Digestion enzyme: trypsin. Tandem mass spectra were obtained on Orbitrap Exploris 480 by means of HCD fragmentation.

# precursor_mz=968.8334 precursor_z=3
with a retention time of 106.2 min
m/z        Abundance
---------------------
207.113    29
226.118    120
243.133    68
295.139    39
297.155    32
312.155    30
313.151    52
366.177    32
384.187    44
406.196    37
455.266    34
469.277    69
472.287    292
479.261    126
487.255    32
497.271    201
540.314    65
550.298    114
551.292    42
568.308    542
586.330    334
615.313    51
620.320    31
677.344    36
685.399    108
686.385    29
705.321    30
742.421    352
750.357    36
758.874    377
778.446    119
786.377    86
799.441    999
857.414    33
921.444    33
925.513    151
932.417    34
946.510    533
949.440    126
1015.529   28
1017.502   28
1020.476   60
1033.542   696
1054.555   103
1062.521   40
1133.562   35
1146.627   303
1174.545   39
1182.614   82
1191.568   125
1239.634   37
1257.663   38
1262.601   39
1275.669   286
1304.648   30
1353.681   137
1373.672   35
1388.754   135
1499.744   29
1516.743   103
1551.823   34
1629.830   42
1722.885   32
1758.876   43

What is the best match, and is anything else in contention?
APQSLAPLFEQGNYLELSFGGVNPTVR (99%)

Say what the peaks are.
226.12 int PQ, 243.13 int LE, 295.14 int PQS-H2O, 297.16 b(3), 313.15 int PQS, 366.18 b(4)-H2O, 384.19 b(4), 406.20 int YLE, 469.28 a(5), 472.29 y(4), 479.26 b(5)-H2O, 487.26 int PLFE, 497.27 b(5), 540.31 a(6), 550.30 b(6)-H2O, 568.31 b(6), 586.33 y(5), 615.31 int PLFEQ, 685.40 y(6), 742.42 y(7), 778.45 b(8), 799.44 y(8), 925.51 b(9), 946.51 y(9), 1015.53 y(10)-H2O, 1033.54 y(10), 1054.56 b(10), 1146.63 y(11), 1182.61 b(11), 1239.63 b(12), 1257.66 y(12)-H2O, 1275.67 y(12), 1353.68 b(13), 1388.75 y(13), 1516.74 b(14), 1551.82 y(14), 1629.83 b(15), 1722.89 y(16), 1758.88 b(16)

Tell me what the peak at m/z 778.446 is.
Ion b(8) is the peak at m/z 778.446: the first 8 residues (APQSLAPL), charge 1+.

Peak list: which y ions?
y4, y5, y6, y7, y8, y9, y10, y11, y12, y13, y14 and y16.

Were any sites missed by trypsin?
There are none.

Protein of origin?
Membrane protein involved in aromatic hydrocarbon degradation (Pden_0590, A1AZK8), residues 26 to 52.